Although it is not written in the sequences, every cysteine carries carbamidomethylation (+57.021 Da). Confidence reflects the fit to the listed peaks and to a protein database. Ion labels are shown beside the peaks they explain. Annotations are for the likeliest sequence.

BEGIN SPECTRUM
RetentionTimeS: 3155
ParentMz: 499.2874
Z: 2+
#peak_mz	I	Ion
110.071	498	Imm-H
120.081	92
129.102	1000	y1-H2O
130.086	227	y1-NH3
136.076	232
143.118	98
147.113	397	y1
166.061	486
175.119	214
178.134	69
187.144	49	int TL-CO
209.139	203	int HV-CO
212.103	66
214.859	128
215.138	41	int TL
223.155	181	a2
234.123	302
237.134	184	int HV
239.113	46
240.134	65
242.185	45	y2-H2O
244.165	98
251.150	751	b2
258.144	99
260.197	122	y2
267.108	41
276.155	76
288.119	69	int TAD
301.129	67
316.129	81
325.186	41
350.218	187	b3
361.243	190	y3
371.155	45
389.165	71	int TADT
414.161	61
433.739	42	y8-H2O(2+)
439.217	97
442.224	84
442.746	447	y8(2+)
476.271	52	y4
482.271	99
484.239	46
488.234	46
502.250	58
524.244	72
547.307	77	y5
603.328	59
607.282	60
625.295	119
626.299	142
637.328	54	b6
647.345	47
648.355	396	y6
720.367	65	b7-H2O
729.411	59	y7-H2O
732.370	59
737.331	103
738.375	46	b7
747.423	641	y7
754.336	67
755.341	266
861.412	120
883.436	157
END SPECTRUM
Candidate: IHVTADTLK
Reliability: 99%
Alternative assignments: none found
Modifications: none
Elemental formula: C44H76N12O14
Precursor mass error: -0.1 ppm
Cleavages seen: 8 of 8
Precursor neutral mass: 996.560 Da

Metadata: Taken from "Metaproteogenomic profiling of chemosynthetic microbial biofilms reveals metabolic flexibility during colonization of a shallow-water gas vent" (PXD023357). Recorded for this sample: organism: microbial mat metagenome (Epsilon- and Gammaproteobacteria); material: filamentous microbial biofilm; setting: shallow-water marine gas vent, about 3 m depth; extract: total protein, Laemmli buffer and urea, in-gel trypsin digest; method: label-free nanoLC-MS/MS, C18, Q Exactive HF, data-dependent acquisition. The enzyme used for digestion was trypsin.